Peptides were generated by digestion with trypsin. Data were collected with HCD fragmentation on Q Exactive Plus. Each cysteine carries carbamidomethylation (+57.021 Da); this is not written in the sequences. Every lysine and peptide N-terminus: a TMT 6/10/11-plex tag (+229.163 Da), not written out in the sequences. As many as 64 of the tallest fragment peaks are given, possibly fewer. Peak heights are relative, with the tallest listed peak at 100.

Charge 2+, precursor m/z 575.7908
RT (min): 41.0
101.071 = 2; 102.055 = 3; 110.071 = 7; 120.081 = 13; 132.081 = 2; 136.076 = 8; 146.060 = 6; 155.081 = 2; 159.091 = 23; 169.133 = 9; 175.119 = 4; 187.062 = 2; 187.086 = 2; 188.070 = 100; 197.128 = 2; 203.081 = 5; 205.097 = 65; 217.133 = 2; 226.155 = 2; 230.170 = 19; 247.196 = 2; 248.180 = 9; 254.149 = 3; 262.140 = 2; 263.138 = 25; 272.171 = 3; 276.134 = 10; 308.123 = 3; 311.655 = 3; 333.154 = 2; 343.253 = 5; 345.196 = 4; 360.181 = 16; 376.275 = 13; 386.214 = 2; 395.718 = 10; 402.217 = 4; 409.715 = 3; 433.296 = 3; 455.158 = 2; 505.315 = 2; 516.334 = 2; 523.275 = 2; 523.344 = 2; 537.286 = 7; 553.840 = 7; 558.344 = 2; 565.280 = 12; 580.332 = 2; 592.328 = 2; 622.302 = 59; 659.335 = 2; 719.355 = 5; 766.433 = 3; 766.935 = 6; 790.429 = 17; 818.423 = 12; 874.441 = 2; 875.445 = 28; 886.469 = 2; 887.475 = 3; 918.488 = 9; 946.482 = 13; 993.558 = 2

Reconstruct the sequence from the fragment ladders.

The precursor is at m/z 575.7908, its charge is 2+, and its neutral mass is 1149.567 Da.

The y series goes from the C-terminus, and its starting value is water plus a proton (19.018):
y1 205.097: +186.079 = W
y2 276.134: +71.037 = A
y3 333.154: +57.020 = G
Mass difference, last y ion to MH+: 817.42 = an unassigned stretch

Start at 1.007 (a proton) and follow the b series from the N-terminus:
b1 345.196: +344.189 = D with the terminal +229.16
b2 402.217: +57.021 = G
b3 565.280: +163.063 = Y
b4 622.302: +57.022 = G
b5 719.355: +97.053 = P
b6 818.423: +99.068 = V
b7 875.445: +57.022 = G
b8 946.482: +71.037 = A
MH+ minus water minus the last b ion: 186.08 = W

The peptide matched here is DGYGPVGAW; its mass is calculated as 1149.566 Da.

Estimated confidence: 0.99
Ion assignments: 136.076 Y immonium, 155.081 GP internal, 159.091 W immonium, 169.133 PV-CO internal, 187.086 y1-H2O, 197.128 PV internal, 205.097 y1, 230.170 intact tag, 254.149 GPV internal, 276.134 y2, 333.154 y3, 345.196 b1, 402.217 b2, 537.286 a3, 565.280 b3, 622.302 b4, 719.355 b5, 790.429 a6, 818.423 b6, 875.445 b7, 918.488 a8, 946.482 b8